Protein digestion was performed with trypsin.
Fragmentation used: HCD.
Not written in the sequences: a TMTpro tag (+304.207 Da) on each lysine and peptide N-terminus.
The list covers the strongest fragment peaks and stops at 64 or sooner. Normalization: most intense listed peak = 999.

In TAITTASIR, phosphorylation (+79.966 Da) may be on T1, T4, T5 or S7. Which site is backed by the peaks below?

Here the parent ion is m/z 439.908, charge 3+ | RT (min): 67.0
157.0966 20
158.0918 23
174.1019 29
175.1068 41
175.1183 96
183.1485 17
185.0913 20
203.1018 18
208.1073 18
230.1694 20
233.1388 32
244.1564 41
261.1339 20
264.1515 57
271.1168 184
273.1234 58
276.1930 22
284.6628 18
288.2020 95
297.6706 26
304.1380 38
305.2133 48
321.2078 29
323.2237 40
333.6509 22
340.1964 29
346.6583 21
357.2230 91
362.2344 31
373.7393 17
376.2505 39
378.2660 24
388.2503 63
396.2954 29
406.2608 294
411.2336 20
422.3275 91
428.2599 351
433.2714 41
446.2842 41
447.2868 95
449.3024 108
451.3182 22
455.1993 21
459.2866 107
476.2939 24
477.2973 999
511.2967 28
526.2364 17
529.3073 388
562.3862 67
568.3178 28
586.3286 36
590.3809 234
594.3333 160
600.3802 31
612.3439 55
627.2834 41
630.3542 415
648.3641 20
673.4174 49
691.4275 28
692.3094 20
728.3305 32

The ions y3 at 455.1993 and y4 at 526.2364 fit S7 and not T5. Checked against y3 at 455.1993, y5 at 627.2834 and b4 at 691.4275: S7 fits, no fit for T4. Checked against b1 at 406.2608, b2 at 477.2973 and b3 at 590.3809: S7 fits, no fit for T1. S7 is the modified position, so the peptide reads TAITTAS(ph)IR.

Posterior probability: 99%
Annotated peaks:
b2 477.30
y6-H3PO4 630.35
y5-H3PO4 529.31
y4-H3PO4 428.26
b1 406.26
b3 590.38
a2 449.30
b2-H2O 459.29
y1 175.12
y2 288.20
y3-H3PO4 357.22
a3 562.39
b4-H2O 673.42
whole tag 305.21
y5 627.28
internal TT-CO 175.11
y6 728.33
b4 691.43
a1 378.27
y1-NH3 158.09
y3 455.20
internal TT-H2O 185.09
internal TT 203.10
y4 526.24